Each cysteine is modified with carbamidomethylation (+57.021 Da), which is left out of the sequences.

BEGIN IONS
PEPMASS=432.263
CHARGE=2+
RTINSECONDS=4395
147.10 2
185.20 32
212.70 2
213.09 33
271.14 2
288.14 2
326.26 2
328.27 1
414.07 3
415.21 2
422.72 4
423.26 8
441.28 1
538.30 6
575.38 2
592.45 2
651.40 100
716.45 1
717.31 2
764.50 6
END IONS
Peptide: VLIDYIK (tentative, 45%); else VIIDYLK (tentative, 45%); else VIDLYLK (speculative, 5%)
Measured neutral mass: 862.511 Da
Annotated peaks (best match): {"147.10": "y1", "185.20": "a2", "213.09": "b2", "326.26": "b3", "441.28": "b4", "538.30": "y4", "651.40": "y5", "764.50": "y6"}

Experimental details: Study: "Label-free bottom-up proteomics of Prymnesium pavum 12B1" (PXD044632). The material is from Prymnesium parvum. The sample: strain: 12B1; material: lyophilized cell pellet; extract: tryptic peptides (urea/SDS lysate). Proteolysis was carried out with trypsin. The fragmentation method was CID, and the measurements were made on Orbitrap Fusion. Fragment masses are of low resolution, good to about 0.5 m/z.